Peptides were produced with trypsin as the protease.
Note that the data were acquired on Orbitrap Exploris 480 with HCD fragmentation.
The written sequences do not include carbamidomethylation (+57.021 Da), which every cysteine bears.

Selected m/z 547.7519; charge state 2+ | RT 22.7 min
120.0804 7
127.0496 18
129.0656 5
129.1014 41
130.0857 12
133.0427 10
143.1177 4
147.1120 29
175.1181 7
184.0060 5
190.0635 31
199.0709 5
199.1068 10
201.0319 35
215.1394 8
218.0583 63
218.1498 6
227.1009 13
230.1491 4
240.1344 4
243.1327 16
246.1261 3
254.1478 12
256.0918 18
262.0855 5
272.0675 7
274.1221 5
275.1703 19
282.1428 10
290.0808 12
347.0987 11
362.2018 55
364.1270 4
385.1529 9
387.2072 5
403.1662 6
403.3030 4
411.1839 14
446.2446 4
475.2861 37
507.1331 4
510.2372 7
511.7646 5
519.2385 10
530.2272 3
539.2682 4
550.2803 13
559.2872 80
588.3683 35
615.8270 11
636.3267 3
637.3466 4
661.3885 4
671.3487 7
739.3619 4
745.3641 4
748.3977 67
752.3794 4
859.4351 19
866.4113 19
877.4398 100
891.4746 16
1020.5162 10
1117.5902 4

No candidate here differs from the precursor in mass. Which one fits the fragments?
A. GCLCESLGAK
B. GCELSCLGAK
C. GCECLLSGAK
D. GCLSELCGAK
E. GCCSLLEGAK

Best fit: C
Totals of matched b and y ions: 7 for A, 8 for B, 12 for C, 6 for D and 6 for E.

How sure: near certain, 99%
Fragment assignments:
129.07	internal GA
129.10	y1-H2O
130.09	y1-NH3
133.04	Imm-C(cam)
147.11	y1
190.06	a2
218.06	b2
218.15	y2
246.13	internal CL-CO
262.09	internal CE-CO
272.07	internal CE-H2O
274.12	internal CL
275.17	y3
290.08	internal CE
347.10	b3
362.20	y4
387.21	internal CLL
475.29	y5
507.13	b4
510.24	y9-H2O++
519.24	y9++
588.37	y6
748.40	y7
859.44	y8-H2O
877.44	y8